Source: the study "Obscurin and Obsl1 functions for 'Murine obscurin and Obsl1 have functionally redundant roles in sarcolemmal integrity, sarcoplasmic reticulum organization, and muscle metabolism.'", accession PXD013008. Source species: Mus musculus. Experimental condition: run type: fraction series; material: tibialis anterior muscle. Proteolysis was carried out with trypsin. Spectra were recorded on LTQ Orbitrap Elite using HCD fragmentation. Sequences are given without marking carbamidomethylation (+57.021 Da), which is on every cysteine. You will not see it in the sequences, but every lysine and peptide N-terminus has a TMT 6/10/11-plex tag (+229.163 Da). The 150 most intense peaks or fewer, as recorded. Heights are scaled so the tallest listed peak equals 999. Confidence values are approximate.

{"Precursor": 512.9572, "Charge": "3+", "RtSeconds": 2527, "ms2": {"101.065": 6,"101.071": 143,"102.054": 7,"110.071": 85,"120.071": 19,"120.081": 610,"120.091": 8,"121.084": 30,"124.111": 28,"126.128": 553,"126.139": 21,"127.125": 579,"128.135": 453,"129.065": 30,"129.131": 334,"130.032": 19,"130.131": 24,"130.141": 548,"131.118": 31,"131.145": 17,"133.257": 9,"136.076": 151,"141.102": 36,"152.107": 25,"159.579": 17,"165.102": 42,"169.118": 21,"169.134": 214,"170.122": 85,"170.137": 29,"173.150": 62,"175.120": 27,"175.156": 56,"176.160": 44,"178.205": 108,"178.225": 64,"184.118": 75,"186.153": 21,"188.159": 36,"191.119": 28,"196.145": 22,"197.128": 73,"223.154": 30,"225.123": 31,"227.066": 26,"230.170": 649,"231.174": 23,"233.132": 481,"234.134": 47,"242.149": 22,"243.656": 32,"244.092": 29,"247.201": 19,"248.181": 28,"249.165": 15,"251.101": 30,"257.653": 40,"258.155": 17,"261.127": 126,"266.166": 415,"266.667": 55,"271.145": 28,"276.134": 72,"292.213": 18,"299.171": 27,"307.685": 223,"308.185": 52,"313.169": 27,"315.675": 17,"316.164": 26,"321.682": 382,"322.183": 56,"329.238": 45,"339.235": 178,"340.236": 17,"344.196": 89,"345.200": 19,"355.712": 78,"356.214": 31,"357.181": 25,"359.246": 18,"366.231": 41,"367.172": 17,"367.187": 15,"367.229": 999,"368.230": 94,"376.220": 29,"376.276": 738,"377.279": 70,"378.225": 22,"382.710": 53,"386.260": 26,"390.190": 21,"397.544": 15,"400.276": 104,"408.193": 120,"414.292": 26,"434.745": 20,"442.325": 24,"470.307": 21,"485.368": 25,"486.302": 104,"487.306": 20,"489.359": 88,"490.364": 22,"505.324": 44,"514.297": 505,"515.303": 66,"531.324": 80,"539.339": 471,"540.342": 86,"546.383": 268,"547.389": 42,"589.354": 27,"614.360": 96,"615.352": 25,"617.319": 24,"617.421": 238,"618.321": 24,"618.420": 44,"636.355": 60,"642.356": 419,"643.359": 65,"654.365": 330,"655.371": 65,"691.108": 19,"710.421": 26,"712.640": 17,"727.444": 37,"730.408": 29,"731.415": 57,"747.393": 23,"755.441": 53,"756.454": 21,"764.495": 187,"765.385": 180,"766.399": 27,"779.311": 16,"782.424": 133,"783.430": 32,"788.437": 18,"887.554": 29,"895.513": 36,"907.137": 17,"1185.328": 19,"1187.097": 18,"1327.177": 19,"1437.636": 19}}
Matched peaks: {"101.07": "imm(Q)", "110.07": "imm(H)", "120.08": "imm(F)", "121.08": "imm(F) iso1", "126.13": "tag reporter", "127.13": "tag reporter", "128.14": "tag reporter", "129.13": "tag reporter", "130.13": "tag reporter", "130.14": "tag reporter", "131.15": "tag reporter", "136.08": "imm(Y)", "184.12": "b1^2+", "230.17": "whole tag", "231.17": "whole tag iso1", "242.15": "QL internal", "244.09": "QD internal", "257.65": "b2^2+", "258.16": "b2^2+ iso1", "276.13": "FQ internal", "313.17": "b3-NH3^2+", "321.68": "b3^2+", "322.18": "b3^2+ iso1", "339.24": "a1", "340.24": "a1 iso1", "359.25": "y1-NH3", "367.23": "b1", "368.23": "b1 iso1", "376.28": "y1", "377.28": "y1 iso1", "378.23": "b4^2+", "382.71": "y4-H2O^2+", "486.30": "a2", "487.31": "a2 iso1", "539.34": "y2", "540.34": "y2 iso1", "614.36": "a3", "636.36": "y3-H2O", "642.36": "b3", "643.36": "b3 iso1", "654.37": "y3", "655.37": "y3 iso1", "727.44": "a4", "755.44": "b4", "782.42": "y4", "783.43": "y4 iso1", "895.51": "y5"}
Interpretation: HFQLQDYK
Conf.: 0.99
Mods: only the fixed ones; Molecular formula: C66[13C]8H111N15[15N]2O18; Precursor mass error: -0.3 ppm; Share of listed intensity explained: 61%; Cleavages seen: 7 of 7; Species: Mus musculus; Order not shown by the fragments: none